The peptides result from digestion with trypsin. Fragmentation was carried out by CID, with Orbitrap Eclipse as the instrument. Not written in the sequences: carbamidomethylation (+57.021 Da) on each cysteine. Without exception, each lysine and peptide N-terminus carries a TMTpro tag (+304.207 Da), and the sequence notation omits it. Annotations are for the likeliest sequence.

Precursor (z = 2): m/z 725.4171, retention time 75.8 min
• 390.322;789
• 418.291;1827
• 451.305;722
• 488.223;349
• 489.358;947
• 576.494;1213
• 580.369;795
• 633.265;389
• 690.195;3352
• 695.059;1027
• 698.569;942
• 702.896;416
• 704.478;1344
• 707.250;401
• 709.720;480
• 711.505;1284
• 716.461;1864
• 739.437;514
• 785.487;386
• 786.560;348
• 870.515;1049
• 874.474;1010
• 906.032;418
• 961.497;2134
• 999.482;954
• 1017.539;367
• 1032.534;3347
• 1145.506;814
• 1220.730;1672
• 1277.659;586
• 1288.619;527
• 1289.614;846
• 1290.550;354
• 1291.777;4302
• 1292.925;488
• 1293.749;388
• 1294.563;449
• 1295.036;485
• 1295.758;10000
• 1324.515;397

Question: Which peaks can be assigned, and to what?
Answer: y6 = 1032.534, y5 = 961.497, b1 = 418.291, y4 = 874.474, b6 = 999.482, y2 = 580.369, y1 = 451.305, b4 = 739.437

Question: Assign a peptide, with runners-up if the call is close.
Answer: LASYMEK
Chance of being right: 99%

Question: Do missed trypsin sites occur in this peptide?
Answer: Count: 0.

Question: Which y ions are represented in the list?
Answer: y1, y2, y4, y5 and y6.

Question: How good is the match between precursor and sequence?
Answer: The m/z calculates to 725.4170, so the error is +0.1 ppm.